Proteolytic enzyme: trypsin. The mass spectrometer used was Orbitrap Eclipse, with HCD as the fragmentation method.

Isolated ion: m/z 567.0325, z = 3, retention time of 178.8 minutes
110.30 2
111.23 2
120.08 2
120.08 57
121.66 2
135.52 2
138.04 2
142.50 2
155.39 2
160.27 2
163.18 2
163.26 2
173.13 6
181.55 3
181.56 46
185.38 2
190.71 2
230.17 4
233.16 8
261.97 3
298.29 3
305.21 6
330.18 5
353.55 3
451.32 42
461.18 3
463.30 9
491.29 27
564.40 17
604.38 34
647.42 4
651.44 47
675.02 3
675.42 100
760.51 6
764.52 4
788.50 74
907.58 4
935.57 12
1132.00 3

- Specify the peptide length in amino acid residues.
  9 residues.

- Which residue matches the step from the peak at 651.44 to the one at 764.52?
  The residue mass of leucine or isoleucine (L/I) is 113.08, which matches the gap of 113.08.

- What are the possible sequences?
  1. (tmtpro)-WLALFLSLK(tmtpro) (prob. 99%)

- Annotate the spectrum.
  120.08 F immonium | 305.21 cleaved tag | 451.32 y1 | 463.30 a1 | 491.29 b1 | 564.40 y2 | 604.38 b2 | 647.42 a3 | 651.44 y3 | 675.42 b3 | 760.51 a4 | 764.52 y4 | 788.50 b4 | 907.58 a5 | 935.57 b5